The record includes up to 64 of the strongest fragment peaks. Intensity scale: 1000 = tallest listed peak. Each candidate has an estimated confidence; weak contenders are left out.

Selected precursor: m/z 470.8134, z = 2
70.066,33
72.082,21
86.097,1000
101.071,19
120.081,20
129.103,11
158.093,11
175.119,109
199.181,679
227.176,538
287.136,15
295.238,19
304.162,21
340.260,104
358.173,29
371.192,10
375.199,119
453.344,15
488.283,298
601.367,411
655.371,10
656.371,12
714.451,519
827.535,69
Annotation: [(175.119, "y1"), (304.162, "y2"), (375.199, "y3"), (488.283, "y4"), (601.367, "y5"), (714.451, "y6"), (827.535, "y7"), (227.176, "b2"), (340.260, "b3"), (453.344, "b4"), (158.093, "y1-NH3"), (287.136, "y2-NH3"), (358.173, "y3-NH3"), (199.181, "a2"), (86.097, "imm. L/I")]
Assignment: LLILLAER
How sure: 99%
Lower-ranked matches: none in contention
Modifications: none
Molecular formula: C44H81N11O11
Monoisotopic mass: 939.6117 Da
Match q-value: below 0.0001
From protein: Bifunctional chorismate mutase/prephenate dehydratase (pheA, A0A6L9JQ60)
Organism: Photorhabdus laumondii
Precursor neutral mass: 939.612 Da

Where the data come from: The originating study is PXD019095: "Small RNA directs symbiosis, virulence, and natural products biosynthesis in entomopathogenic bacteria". Sample origin: Photorhabdus laumondii. Protease for the digest: trypsin. The peptides were measured on Q Exactive.